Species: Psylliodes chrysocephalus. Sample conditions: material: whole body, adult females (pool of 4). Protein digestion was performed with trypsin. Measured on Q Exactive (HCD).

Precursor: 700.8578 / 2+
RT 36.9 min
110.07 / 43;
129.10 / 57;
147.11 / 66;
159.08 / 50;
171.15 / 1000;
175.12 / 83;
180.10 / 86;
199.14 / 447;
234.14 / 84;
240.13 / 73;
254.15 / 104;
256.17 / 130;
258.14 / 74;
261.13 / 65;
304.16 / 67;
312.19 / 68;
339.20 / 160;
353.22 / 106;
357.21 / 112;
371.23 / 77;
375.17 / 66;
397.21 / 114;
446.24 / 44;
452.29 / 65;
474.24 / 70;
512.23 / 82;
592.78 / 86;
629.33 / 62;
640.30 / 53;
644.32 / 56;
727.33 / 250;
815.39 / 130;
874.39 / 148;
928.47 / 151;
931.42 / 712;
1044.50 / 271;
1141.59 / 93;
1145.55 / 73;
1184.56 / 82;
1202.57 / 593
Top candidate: VVGTLGFSQDYSK
ID confidence: high, 99%
Lower-ranked matches: none in contention
Formula: C63H97N15O21 | Theoretical neutral mass: 1399.6983 Da | Cleavages seen: 11 of 12 | Source protein: Glycoside hydrolase family 31 (PSYICH_LOCUS4516, A0A9P0CPN3) | Location: 54-66 | Neutral mass: 1399.701 Da | Order not fixed by the main ion series: none
Fragment annotation:
ion	m/z
a2	171.15
y8	931.42
y11	1202.57
b2	199.14
y9	1044.50
y6	727.33
b4-H2O	339.20
y7	874.39
b3	256.17
y3	397.21
b4	357.21
y11-H2O²⁺	592.78
y2	234.14
y4	512.23
y11-H2O	1184.56
internal VGTL	371.23
internal VGT	258.14
y10	1145.55
internal VGT-H2O	240.13
y1	147.11
b5-H2O	452.29
y1-H2O	129.10
y5	640.30
internal GT	159.08
Apparently also in the isolation window: IM(ox)NVIGEPIDER/2 at m/z 701.36, with y1 175.12, b2 261.13, y2 304.16, b3 375.17, b4 474.24, y5 629.33, y7 815.39, y8 928.47, y10 1141.59